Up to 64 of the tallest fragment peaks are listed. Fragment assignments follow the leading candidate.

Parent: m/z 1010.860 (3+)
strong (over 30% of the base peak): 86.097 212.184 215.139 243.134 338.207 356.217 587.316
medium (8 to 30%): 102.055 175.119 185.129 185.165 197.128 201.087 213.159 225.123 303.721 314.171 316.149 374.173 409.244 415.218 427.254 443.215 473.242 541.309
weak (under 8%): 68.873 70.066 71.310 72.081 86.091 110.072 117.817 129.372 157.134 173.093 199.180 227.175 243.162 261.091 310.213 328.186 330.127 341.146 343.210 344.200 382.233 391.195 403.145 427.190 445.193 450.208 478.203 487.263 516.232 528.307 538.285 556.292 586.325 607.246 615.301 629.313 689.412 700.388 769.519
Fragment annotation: {"y1": 175.119, "y3": 391.195, "y5": 587.316, "y6": 700.388, "b2": 243.134, "b3": 356.217, "b4": 427.254, "b5": 556.292, "y3-17": 374.173, "y4-17": 473.242, "b2-18": 225.123, "b3-18": 338.207, "b4-18": 409.244, "b5-18": 538.285, "a1": 102.055, "a2": 215.139, "internal-LA-28": 157.134, "internal-AE-28": 173.093, "internal-LA": 185.129, "internal-PV": 197.128, "internal-LL-28": 199.180, "internal-AE": 201.087, "internal-LL": 227.175, "internal-VIP": 310.213, "internal-LAE": 314.171, "internal-SDL": 316.149, "internal-DLV": 328.186, "internal-EAE": 330.127, "internal-PNE": 341.146, "internal-AESD": 403.145, "internal-SDLV": 415.218, "internal-EAEL": 443.215, "internal-ESDL": 445.193, "internal-PNEH": 478.203, "internal-PNEHE": 607.246, "P immonium": 70.066, "V immonium": 72.081, "L/I immonium": 86.097, "H immonium": 110.072}
Best match: ELLAESDLVIPNEHEAELLTNIPVTDR
ID confidence: probable
Modified residues: none
Cleavages seen: 8 of 26
Species: Fructobacillus tropaeoli
Precursor neutral mass: 3029.558 Da
Residues whose order the peaks leave open: E1-L2, S6-N21, P23-V24, T25-D26
Another precursor seems to contribute: VIMELMDAVDSYIPTPAR [z=2] - b2 213.159, y3 343.210, b3 344.200, y5 541.309, b5 586.325

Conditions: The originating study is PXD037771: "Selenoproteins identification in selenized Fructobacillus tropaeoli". The sample comes from Fructobacillus tropaeoli. Experimental condition: strain: CRL 2034; material: cell-free extract; medium: MRSf; time: 24 h growth; extract: size-exclusion chromatography selenium peak fraction, trypsin digest. Digestion: trypsin. For these measurements the instrument was Q Exactive HF and fragmentation was done by HCD.